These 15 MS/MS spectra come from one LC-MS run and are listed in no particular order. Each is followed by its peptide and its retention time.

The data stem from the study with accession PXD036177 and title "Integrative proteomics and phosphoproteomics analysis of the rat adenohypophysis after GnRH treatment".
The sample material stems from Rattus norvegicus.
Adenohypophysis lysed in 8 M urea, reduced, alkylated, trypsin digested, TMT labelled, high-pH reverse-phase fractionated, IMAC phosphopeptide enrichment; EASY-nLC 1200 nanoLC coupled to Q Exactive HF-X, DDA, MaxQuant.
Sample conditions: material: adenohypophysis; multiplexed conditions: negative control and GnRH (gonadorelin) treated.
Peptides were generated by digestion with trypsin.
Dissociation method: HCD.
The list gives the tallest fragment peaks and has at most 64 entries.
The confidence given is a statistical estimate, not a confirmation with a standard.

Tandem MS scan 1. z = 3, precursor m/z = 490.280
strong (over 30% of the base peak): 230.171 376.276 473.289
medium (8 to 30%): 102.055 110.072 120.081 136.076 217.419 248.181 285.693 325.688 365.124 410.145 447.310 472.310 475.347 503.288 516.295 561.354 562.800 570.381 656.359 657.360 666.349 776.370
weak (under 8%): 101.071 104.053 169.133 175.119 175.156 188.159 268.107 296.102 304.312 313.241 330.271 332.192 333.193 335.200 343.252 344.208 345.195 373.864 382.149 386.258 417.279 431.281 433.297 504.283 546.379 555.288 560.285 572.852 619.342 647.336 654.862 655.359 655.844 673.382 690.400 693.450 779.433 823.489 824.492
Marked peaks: 376.276 -> y(1), 230.171 -> cleaved tag, 120.081 -> immonium F, 475.347 -> y(2), 102.055 -> immonium E, 516.295 -> b(3), 776.370 -> b(5), 647.336 -> b(4), 546.379 -> y(3), 104.053 -> immonium M, 693.450 -> y(4), 619.342 -> a(4)
Candidate sequences:
- (+229.16)-ATNMEFAVK(+229.16) [0.98]
tR = 37.8 min

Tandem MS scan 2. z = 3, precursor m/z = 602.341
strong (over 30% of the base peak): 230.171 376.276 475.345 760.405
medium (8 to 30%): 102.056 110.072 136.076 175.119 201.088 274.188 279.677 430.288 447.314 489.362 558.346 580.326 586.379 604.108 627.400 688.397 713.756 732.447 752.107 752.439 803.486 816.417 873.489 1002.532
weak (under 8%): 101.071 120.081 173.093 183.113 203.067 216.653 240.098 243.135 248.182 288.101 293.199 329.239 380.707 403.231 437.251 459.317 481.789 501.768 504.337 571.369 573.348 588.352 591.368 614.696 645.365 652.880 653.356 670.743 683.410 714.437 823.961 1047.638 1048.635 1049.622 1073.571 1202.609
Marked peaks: 376.276 -> y(1), 760.405 -> b(5), 475.345 -> y(2), 230.171 -> cleaved tag, 1002.532 -> b(7), 873.489 -> b(6), 102.056 -> immonium E, 558.346 -> b(3), 586.379 -> y(3)-NH3, 201.088 -> int. EA, 732.447 -> y(4), 803.486 -> y(5), 430.288 -> b(2), 101.071 -> immonium Q, 1073.571 -> b(8), 243.135 -> int. LE, 173.093 -> int. EA-CO, 714.437 -> y(4)-H2O, 1202.609 -> b(9), 203.067 -> int. SD
Candidate sequences:
- (+229.16)-SLQSDLEAEQVK(+229.16) [0.99]
tR = 36.8 min

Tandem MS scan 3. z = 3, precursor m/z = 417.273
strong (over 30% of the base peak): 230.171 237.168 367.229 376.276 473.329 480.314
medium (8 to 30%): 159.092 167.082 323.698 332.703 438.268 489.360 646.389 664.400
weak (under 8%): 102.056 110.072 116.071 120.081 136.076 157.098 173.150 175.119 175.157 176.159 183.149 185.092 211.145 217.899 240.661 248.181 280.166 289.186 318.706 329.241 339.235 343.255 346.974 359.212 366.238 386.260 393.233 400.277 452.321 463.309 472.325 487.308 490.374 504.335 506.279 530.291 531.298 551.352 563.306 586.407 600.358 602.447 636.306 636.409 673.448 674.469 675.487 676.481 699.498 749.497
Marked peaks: 473.329 -> y(2), 480.314 -> b(2), 376.276 -> y(1), 367.229 -> b(1), 237.168 -> y(2)²⁺, 230.171 -> cleaved tag, 323.698 -> b(4)-H2O²⁺, 664.400 -> b(4), 646.389 -> b(4)-H2O, 332.703 -> b(4)²⁺, 167.082 -> int. PS-H2O, 185.092 -> int. PS, 289.186 -> b(3)²⁺, 183.149 -> int. LP-CO, 110.072 -> immonium H, 339.235 -> a(1), 452.321 -> a(2), 157.098 -> int. PS-CO, 673.448 -> y(4), 586.407 -> y(3), 240.661 -> b(2)²⁺, 211.145 -> int. LP
Candidate sequences:
- (+229.16)-HLPSLPK(+229.16) [0.99]
tR = 30.9 min

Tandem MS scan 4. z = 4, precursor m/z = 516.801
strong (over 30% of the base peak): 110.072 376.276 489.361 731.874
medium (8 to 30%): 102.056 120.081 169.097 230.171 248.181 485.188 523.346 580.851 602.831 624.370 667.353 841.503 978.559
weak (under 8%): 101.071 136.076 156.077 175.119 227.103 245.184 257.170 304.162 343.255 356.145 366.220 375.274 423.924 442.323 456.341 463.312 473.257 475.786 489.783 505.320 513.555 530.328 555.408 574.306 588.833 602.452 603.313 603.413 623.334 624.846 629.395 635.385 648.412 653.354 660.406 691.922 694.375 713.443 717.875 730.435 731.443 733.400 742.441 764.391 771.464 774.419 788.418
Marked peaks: 376.276 -> y(1), 731.874 -> b(10)²⁺, 489.361 -> y(2), 110.072 -> immonium H, 667.353 -> b(9)²⁺, 230.171 -> cleaved tag, 978.559 -> b(6), 841.503 -> b(5), 485.188 -> int. PEEE, 602.831 -> b(8)²⁺, 102.056 -> immonium E, 489.783 -> b(6)²⁺, 788.418 -> b(11)²⁺, 343.255 -> b(1), 356.145 -> int. PEE, 101.071 -> immonium Q, 713.443 -> b(4), 227.103 -> int. PE, 245.184 -> y(2)²⁺, 456.341 -> b(2), 602.452 -> y(3)
Candidate sequences:
- (+229.16)-LIQEQHPEEELIK(+229.16) [0.99]
tR = 38.3 min

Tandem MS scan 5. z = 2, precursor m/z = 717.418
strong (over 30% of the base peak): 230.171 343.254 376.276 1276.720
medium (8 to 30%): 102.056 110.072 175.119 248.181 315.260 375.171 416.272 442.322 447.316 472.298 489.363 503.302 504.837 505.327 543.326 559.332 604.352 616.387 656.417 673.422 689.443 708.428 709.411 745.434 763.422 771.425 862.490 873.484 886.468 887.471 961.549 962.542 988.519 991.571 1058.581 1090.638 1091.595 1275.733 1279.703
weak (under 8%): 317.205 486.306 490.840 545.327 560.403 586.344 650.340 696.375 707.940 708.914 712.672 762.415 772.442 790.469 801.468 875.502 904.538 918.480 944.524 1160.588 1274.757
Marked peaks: 230.171 -> cleaved tag, 376.276 -> y(1), 343.254 -> b(1), 315.260 -> a(1), 962.542 -> y(6), 1091.595 -> y(7), 472.298 -> b(2), 102.056 -> immonium E, 709.411 -> parent-NH3²⁺ isotope, 559.332 -> b(3), 505.327 -> y(2), 708.914 -> parent-NH3²⁺, 762.415 -> y(4), 944.524 -> y(6)-H2O, 801.468 -> b(5), 875.502 -> y(5)
Candidate sequences:
- (+229.16)-IESLEQEK(+229.16) [0.99]
Probably co-isolated: (+229.16)-SVSTPSEAGSQDDLGPLTR/3 at m/z 716.03, with 175.119 -> y(1), 416.272 -> b(2), 486.306 -> y(4), 503.302 -> b(3), 543.326 -> y(5), 604.352 -> b(4), 656.417 -> y(6), 886.468 -> y(8), 988.519 -> b(8)
tR = 33.6 min

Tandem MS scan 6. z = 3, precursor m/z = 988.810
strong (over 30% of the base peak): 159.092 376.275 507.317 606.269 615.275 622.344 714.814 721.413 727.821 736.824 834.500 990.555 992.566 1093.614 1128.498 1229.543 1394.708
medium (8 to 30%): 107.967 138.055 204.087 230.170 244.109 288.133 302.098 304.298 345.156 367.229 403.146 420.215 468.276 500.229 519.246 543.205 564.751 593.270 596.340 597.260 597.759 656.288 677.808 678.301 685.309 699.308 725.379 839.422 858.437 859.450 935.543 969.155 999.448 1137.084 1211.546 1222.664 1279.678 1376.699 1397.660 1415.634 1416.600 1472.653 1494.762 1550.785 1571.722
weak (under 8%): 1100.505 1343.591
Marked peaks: 622.344 -> y(3), 507.317 -> y(2), 721.413 -> y(4), 606.269 -> b(8)-H2O²⁺, 992.566 -> y(7), 615.275 -> b(8)²⁺, 1093.614 -> y(8), 376.275 -> y(1), 159.092 -> immonium W, 834.500 -> y(5), 1229.543 -> b(8), 727.821 -> b(10)-H2O²⁺, 736.824 -> b(10)²⁺, 1128.498 -> b(7), 564.751 -> b(7)²⁺, 839.422 -> b(5), 1279.678 -> y(10), 1211.546 -> b(8)-H2O, 725.379 -> b(4), 1472.653 -> b(10), 935.543 -> y(6), 1415.634 -> b(9), 230.170 -> cleaved tag, 1571.722 -> b(11), 367.229 -> b(1), 699.308 -> b(9)-H2O²⁺, 999.448 -> b(6), 500.229 -> b(6)²⁺, 1376.699 -> y(11)-NH3, 596.340 -> b(3), 1222.664 -> y(9), 859.450 -> y(14)-H2O²⁺, 468.276 -> b(2), 244.109 -> int. WG, 345.156 -> int. TWG, 420.215 -> b(5)²⁺, 288.133 -> int. TW, 1100.505 -> a(7)
Candidate sequences:
- (+229.16)-HTQENC(+57.02)ETWGVNGETGTLVDMK(+229.16) [0.90]
tR = 41.9 min

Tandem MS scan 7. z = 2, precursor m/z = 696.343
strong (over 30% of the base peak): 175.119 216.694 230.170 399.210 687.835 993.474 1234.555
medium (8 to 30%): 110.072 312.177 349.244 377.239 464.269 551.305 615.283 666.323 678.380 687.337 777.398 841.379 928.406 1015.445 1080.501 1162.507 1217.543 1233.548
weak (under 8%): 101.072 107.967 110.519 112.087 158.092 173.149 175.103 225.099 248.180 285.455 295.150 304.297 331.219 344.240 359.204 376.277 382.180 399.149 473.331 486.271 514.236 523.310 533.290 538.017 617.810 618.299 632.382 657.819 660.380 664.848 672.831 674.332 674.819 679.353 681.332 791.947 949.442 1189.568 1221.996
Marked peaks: 399.210 -> y(3), 175.119 -> y(1), 993.474 -> b(7), 230.170 -> cleaved tag, 687.835 -> parent-NH3²⁺, 1015.445 -> y(9), 377.239 -> b(1), 551.305 -> b(3), 687.337 -> parent-H2O²⁺, 110.072 -> immonium H, 841.379 -> y(7), 615.283 -> y(5), 777.398 -> b(5), 464.269 -> b(2), 1080.501 -> b(8), 349.244 -> a(1), 928.406 -> y(8), 312.177 -> y(2), 225.099 -> int. SH, 523.310 -> a(3), 382.180 -> y(3)-NH3, 158.092 -> y(1)-NH3, 295.150 -> y(2)-NH3, 533.290 -> b(3)-H2O, 112.087 -> immonium R-NH3, 514.236 -> y(4)
Candidate sequences:
- (+229.16)-FSSPETDSHR [0.99]
tR = 15.2 min

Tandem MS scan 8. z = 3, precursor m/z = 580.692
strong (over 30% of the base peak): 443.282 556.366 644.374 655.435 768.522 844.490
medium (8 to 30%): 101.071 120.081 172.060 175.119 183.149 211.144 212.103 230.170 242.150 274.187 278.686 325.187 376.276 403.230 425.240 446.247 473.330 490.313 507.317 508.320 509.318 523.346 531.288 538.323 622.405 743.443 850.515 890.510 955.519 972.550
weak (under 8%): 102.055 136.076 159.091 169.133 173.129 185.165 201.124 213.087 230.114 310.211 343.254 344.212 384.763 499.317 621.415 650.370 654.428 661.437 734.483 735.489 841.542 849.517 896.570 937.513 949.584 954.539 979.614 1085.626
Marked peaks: 655.435 -> b(4), 556.366 -> b(3), 644.374 -> y(5), 443.282 -> b(2), 844.490 -> y(7), 768.522 -> b(5), 743.443 -> y(6), 531.288 -> y(4), 274.187 -> y(2), 175.119 -> y(1), 230.170 -> cleaved tag, 972.550 -> y(8), 242.150 -> int. LQ, 101.071 -> immonium Q, 212.103 -> int. QT-H2O, 403.230 -> y(3), 955.519 -> y(8)-NH3, 344.212 -> b(1), 979.614 -> b(7)-H2O, 954.539 -> y(8)-H2O, 896.570 -> b(6), 102.055 -> immonium E, 173.129 -> int. TV-CO, 230.114 -> int. QT, 1085.626 -> y(9), 201.124 -> int. TV
Candidate sequences:
- (+229.16)-NVIVLQTVLQEVR [0.99]
tR = 51.3 min

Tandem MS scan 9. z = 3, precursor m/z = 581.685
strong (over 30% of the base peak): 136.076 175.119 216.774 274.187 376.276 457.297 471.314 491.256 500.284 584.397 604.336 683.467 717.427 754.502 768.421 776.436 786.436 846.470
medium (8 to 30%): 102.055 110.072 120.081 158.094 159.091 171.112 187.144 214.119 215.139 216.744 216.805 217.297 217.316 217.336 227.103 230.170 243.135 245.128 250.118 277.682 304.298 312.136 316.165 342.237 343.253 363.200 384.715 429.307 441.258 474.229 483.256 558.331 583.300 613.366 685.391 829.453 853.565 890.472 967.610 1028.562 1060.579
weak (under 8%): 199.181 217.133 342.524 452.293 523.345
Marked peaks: 500.284 -> y(4), 584.397 -> b(3), 754.502 -> b(5), 683.467 -> b(4), 136.076 -> immonium Y, 471.314 -> b(2), 175.119 -> y(1), 274.187 -> y(2), 776.436 -> y(6), 613.366 -> y(5), 890.472 -> y(7), 853.565 -> b(6), 967.610 -> b(7), 230.170 -> cleaved tag, 343.253 -> b(1), 483.256 -> y(4)-NH3, 214.119 -> int. VN, 1060.579 -> y(9), 102.055 -> immonium E, 227.103 -> int. PE, 171.112 -> int. VA, 158.094 -> y(1)-NH3
Candidate sequences:
- (+229.16)-IQLVAVNYIPEVR [0.99]
Probably co-isolated: (+229.16)-NIPMTLELLQSTR/3 at m/z 582.33, with 363.200 -> y(3), 457.297 -> b(2), 491.256 -> y(4), 685.391 -> b(4), 717.427 -> y(6), 786.436 -> b(5), 846.470 -> y(7), 1028.562 -> b(7)
tR = 49.4 min

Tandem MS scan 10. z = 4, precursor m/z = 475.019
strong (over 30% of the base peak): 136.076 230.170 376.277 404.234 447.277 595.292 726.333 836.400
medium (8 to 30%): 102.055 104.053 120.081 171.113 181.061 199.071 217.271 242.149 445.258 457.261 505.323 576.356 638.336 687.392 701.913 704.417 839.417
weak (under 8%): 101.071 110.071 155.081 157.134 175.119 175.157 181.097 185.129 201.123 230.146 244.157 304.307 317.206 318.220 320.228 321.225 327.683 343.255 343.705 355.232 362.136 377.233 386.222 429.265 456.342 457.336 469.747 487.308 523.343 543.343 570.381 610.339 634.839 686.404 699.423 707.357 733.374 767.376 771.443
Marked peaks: 376.277 -> y(1), 595.292 -> b(3), 136.076 -> immonium Y, 230.170 -> cleaved tag, 726.333 -> b(4), 576.356 -> y(3), 505.323 -> y(2), 102.055 -> immonium E, 242.149 -> int. VAA, 839.417 -> b(5), 104.053 -> immonium M, 704.417 -> y(4), 687.392 -> y(4)-NH3, 101.071 -> immonium Q, 487.308 -> y(2)-H2O, 244.157 -> y(2)-H2O²⁺, 355.232 -> int. IVAA, 343.705 -> y(4)-H2O²⁺, 686.404 -> y(4)-H2O
Candidate sequences:
- (+229.16)-YSDMIVAAIQAEK(+229.16) [0.99]
tR = 49.1 min

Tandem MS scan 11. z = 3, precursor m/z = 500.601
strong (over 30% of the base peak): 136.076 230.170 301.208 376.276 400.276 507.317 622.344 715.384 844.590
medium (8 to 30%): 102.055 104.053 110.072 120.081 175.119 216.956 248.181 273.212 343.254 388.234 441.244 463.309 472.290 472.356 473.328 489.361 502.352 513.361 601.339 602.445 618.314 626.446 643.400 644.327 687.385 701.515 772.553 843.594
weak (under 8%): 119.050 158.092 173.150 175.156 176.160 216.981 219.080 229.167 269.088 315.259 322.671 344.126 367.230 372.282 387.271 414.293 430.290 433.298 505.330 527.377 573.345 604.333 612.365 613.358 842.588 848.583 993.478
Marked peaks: 376.276 -> y(1), 136.076 -> immonium Y, 230.170 -> cleaved tag, 715.384 -> b(4), 507.317 -> y(2), 622.344 -> y(3), 601.339 -> b(3), 343.254 -> b(1), 104.053 -> immonium M, 687.385 -> a(4), 102.055 -> immonium E, 315.259 -> a(1), 604.333 -> y(3)-H2O, 993.478 -> b(6), 573.345 -> a(3)
Candidate sequences:
- (+229.16)-LEENYDMK(+229.16) [0.99]
tR = 31.9 min

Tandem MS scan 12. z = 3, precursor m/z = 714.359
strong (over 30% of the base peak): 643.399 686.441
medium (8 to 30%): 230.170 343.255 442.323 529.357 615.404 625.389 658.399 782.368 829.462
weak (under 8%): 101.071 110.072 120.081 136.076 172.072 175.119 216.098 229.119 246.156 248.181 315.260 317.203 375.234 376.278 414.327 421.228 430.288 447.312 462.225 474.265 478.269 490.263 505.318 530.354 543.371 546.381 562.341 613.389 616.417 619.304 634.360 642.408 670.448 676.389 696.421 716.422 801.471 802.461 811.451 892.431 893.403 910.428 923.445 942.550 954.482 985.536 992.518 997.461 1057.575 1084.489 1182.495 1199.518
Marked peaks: 829.462 -> b(6), 230.170 -> cleaved tag, 782.368 -> y(6), 658.399 -> b(4), 1199.518 -> y(10), 543.371 -> b(3), 1084.489 -> y(9), 375.234 -> y(3), 430.288 -> b(2), 619.304 -> y(5), 175.119 -> y(1), 997.461 -> y(8), 136.076 -> immonium Y, 490.263 -> y(4), 910.428 -> y(7), 801.471 -> a(6), 893.403 -> y(7)-NH3, 1057.575 -> b(8), 942.550 -> b(7), 101.071 -> immonium Q, 317.203 -> b(1), 1182.495 -> y(10)-NH3, 811.451 -> b(6)-H2O
Candidate sequences:
- (+229.16)-SLLDGNIDSSQYEDSLR [0.99]
tR = 43.6 min

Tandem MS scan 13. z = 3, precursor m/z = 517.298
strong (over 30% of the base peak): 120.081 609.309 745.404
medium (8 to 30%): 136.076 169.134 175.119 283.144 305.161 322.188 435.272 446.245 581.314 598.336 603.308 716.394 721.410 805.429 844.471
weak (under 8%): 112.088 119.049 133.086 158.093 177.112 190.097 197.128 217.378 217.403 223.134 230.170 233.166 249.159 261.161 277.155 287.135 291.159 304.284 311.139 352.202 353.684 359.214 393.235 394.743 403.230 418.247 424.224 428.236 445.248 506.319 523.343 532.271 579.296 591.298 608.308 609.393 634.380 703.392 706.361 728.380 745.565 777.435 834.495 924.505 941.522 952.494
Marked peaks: 136.076 -> immonium Y, 175.119 -> y(1), 603.308 -> y(5), 716.394 -> y(6), 721.410 -> b(4), 703.392 -> b(4)-H2O, 532.271 -> y(4), 506.319 -> b(2), 634.380 -> b(3), 834.495 -> b(5), 158.093 -> y(1)-NH3, 403.230 -> y(3), 230.170 -> cleaved tag, 393.235 -> b(1), 112.088 -> immonium R-NH3, 287.135 -> y(2)-NH3
Candidate sequences:
- (+229.16)-YLQSLLAEVER [0.99]
Probably co-isolated: (+229.16)-ESYPVFYLFR/3 at m/z 517.28, with 322.188 -> y(2), 435.272 -> y(3), 446.245 -> b(2), 598.336 -> y(4), 609.309 -> b(3), 706.361 -> b(4), 745.404 -> y(5), 805.429 -> b(5), 844.471 -> y(6), 941.522 -> y(7), 952.494 -> b(6)
tR = 51.3 min

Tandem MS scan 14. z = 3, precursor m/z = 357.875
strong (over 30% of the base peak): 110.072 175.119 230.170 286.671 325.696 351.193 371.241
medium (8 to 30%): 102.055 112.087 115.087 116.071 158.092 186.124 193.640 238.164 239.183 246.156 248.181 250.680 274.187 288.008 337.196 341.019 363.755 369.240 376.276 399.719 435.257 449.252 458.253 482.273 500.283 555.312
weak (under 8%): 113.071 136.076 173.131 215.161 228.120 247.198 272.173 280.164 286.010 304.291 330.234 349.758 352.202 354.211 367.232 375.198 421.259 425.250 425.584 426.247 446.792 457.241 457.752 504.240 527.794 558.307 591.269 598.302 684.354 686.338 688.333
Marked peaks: 175.119 -> y(1), 286.671 -> b(3)²⁺, 371.241 -> y(3), 230.170 -> cleaved tag, 351.193 -> b(4)²⁺, 500.283 -> y(4), 158.092 -> y(1)-NH3, 555.312 -> b(3)-NH3, 102.055 -> immonium E, 399.719 -> b(5)²⁺, 112.087 -> immonium R-NH3, 193.640 -> b(1)²⁺, 482.273 -> y(4)-H2O, 449.252 -> b(6)²⁺, 274.187 -> y(2), 186.124 -> y(3)²⁺, 684.354 -> b(4)-NH3, 352.202 -> parent-NH3³⁺, 354.211 -> y(3)-NH3
Candidate sequences:
- (+229.16)-RADEPVR [0.95]
tR = 7.7 min

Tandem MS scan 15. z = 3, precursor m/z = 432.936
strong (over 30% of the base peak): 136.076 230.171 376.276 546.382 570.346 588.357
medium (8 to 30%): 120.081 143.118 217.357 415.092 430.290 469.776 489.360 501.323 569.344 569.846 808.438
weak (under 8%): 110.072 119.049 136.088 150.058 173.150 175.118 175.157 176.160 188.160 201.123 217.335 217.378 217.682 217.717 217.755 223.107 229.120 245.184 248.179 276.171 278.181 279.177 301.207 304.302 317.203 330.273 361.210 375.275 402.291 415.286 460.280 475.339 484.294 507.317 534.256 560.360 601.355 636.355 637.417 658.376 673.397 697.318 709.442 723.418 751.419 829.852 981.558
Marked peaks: 136.076 -> immonium Y, 376.276 -> y(1), 230.171 -> cleaved tag, 588.357 -> b(4), 570.346 -> b(4)-H2O, 546.382 -> y(3), 501.323 -> b(3), 489.360 -> y(2), 430.290 -> b(2), 808.438 -> b(6), 317.203 -> b(1), 560.360 -> a(4), 245.184 -> y(2)²⁺, 709.442 -> y(4), 402.291 -> a(2), 751.419 -> b(5)
Candidate sequences:
- (+229.16)-SLASYGLK(+229.16) [0.99]
tR = 37.9 min